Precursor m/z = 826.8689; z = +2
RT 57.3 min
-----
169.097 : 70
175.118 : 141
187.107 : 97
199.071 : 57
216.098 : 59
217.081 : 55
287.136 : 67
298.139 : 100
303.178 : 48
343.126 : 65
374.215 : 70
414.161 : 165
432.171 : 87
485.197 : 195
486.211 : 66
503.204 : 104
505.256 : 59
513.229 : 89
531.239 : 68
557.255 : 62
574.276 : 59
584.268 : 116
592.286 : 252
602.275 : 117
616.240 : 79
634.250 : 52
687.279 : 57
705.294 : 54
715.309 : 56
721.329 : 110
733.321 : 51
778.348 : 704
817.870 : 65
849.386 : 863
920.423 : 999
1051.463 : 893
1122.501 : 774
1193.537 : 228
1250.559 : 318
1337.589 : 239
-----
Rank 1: VSESGAAMAAGESMAQR
Confidence: 99%
Runners-up: n/a
Molecular formula: C64H109N21O26S2 | Mass error: -3.7 ppm | Explained intensity: 87% | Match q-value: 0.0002 | Peptide ends: one end was not made by the enzyme | Order not shown by the fragments: V1-S2
Matched peaks:
169.097 → b2-H2O
175.118 → y1
187.107 → b2
199.071 → internal SE-H2O
216.098 → internal SGA
217.081 → internal SE
287.136 → internal SGAA
298.139 → b3-H2O
303.178 → y2
374.215 → y3
505.256 → y4
513.229 → b6-H2O
531.239 → b6
574.276 → y5-H2O
584.268 → b7-H2O
592.286 → y5
602.275 → b7
715.309 → b8-H2O
721.329 → y6
733.321 → b8
778.348 → y7
817.870 → precursor-H2O 2+
849.386 → y8
920.423 → y9
1051.463 → y10
1122.501 → y11
1193.537 → y12
1250.559 → y13
1337.589 → y14

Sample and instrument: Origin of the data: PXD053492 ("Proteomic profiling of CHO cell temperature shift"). Source species: Cricetulus griseus. Sample details: strain: CHO-K1 (monoclonal antibody producing); material: cells; medium: SFM-II; treatment: 37 °C (no shift). Enzyme used for proteolysis: trypsin. Fragmentation was carried out by HCD, with Orbitrap Eclipse as the instrument.